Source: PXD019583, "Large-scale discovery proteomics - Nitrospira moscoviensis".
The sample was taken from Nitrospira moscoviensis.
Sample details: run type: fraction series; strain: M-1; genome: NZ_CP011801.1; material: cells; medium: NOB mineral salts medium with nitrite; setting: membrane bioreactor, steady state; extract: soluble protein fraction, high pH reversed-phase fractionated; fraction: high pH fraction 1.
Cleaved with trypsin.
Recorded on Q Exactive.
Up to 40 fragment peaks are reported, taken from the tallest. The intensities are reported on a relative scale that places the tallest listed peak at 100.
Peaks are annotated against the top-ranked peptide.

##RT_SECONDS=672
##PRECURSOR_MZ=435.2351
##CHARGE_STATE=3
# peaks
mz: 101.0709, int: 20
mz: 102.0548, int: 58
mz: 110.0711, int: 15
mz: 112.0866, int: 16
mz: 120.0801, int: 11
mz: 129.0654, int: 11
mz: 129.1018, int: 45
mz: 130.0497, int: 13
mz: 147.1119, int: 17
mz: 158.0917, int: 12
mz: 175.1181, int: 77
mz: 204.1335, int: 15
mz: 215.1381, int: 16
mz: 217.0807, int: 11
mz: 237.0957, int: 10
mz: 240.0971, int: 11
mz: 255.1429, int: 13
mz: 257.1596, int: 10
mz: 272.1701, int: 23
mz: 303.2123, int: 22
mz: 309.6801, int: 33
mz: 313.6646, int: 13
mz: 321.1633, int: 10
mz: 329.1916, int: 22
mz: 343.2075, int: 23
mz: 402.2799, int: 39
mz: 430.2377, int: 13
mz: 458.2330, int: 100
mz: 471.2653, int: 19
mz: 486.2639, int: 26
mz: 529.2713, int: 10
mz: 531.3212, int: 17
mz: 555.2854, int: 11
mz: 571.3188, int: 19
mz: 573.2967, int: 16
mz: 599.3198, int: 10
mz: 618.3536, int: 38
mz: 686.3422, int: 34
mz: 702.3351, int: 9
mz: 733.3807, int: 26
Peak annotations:
* 175.12 = y1 +R
* 303.21 = y2 +K
* 402.28 = y3 +V
* 531.32 = y4 +E
* 618.35 = y5 +S
* 309.68 = y5++
* 733.38 = y6 +D
* 329.19 = b3 +RTA
* 458.23 = b4 +E
* 571.32 = b5 +L
* 686.34 = b6 +D
* 158.09 = y1-NH3
* 257.16 = y4-H2O++
* 430.24 = a4
* 217.08 = internal SE
* 102.05 = immonium E
* 112.09 = immonium R-NH3
Peptide call: RTAELDSEVKR
Confidence: secure
Modified residues: none; Chemical formula: C53H94N18O20; Share of listed intensity explained: 60%; Bond coverage: 8 of 10; Protein match: LysM domain-containing protein (NITMOv2_2298, A0A0K2GCW8); Protein positions: 59-69
Likely also present: RITDSEQQAPR (3+, m/z 434.22): y2 272.17, y3 343.21, y4 471.27, b4 486.26, b5 573.30, y5 599.32, b6 702.34